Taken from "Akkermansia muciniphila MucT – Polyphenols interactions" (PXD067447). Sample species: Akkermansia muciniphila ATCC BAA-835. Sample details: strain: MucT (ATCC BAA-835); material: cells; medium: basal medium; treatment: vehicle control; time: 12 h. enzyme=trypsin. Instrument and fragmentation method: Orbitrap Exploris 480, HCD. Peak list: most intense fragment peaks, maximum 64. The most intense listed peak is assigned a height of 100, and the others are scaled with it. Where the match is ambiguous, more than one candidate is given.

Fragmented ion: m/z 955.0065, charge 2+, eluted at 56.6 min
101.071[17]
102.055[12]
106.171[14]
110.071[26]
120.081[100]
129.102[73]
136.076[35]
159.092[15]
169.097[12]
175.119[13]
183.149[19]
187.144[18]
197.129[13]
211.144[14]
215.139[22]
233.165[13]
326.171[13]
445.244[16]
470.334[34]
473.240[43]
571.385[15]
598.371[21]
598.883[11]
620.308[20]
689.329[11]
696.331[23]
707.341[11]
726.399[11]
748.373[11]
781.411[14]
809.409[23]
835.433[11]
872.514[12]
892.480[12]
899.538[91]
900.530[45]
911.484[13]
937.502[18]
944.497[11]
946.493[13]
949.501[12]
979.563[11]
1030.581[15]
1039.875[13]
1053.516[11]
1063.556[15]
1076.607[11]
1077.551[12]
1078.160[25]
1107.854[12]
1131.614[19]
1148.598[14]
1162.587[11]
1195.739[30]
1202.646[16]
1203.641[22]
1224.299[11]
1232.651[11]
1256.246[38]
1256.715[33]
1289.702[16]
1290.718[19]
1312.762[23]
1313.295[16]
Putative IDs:
1) (pyro)-QTLFFSATMPPVIAGFAK: probable
Backbone bonds with an ion: 7 of 17
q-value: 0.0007
Protein match: DEAD/DEAH box helicase domain protein (Amuc_2025, B2UP64)
Precursor neutral mass: 1907.998 Da
Residues whose order the peaks leave open: Q1-L3, P10-K18
Assignments: 101.071 immonium Q, 120.081 immonium F, 129.102 y1-H2O, 326.171 b3, 445.244 a4, 473.240 b4, 620.308 b5, 689.329 b6-H2O, 707.341 b6, 899.538 y9, 946.493 precursor-NH3 2+, 1030.581 y10, 1131.614 y11, 1289.702 y13